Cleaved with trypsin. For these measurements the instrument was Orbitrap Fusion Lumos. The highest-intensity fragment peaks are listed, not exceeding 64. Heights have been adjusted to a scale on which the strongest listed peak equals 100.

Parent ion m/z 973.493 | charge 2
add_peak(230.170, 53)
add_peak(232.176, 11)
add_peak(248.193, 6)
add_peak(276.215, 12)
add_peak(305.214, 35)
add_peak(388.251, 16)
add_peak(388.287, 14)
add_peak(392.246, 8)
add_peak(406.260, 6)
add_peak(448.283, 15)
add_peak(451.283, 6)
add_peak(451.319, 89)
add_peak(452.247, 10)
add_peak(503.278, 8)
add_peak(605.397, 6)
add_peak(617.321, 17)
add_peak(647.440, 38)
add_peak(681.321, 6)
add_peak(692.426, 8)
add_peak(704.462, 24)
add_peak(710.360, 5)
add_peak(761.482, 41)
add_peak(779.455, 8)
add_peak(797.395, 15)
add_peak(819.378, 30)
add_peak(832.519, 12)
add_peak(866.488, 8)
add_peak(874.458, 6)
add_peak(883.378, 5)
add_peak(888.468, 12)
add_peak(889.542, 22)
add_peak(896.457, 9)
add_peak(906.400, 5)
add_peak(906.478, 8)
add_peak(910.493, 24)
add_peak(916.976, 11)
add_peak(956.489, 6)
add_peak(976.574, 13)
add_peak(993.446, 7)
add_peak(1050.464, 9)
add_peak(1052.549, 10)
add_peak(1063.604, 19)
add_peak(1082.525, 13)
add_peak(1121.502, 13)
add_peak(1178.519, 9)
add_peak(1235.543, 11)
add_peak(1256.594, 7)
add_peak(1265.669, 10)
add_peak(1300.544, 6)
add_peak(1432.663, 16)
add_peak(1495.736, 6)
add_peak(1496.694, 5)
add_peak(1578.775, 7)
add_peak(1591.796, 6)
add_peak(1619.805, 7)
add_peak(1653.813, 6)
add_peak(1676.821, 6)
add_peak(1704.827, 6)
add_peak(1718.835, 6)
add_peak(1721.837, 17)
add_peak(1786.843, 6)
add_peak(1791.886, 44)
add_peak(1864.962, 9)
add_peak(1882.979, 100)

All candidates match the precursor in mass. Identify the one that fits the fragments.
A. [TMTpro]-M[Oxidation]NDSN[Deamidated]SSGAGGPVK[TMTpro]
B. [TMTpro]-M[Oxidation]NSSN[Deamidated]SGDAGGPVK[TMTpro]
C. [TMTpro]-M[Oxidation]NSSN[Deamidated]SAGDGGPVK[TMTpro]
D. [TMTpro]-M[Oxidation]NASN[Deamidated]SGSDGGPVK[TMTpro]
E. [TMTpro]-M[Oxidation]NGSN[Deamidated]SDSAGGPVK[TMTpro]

[TMTpro]-M[Oxidation]NDSN[Deamidated]SSGAGGPVK[TMTpro], option A. Matched b and y ions per candidate: 12 for A, 6 for B, 5 for C, 5 for D and 6 for E.

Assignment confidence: 98%
Explained peaks:
intact tag: 305.214
y1: 451.319
b1: 452.247
b3-CH4SO: 617.321
y3: 647.440
b3: 681.321
y4: 704.462
y5: 761.482
b5-CH4SO: 819.378
y6: 832.519
b5: 883.378
y7: 889.542
y8: 976.574
b7-CH4SO: 993.446
b8-CH4SO: 1050.464
y9: 1063.604
b9-CH4SO: 1121.502
b10-CH4SO: 1178.519
b11-CH4SO: 1235.543
y11: 1265.669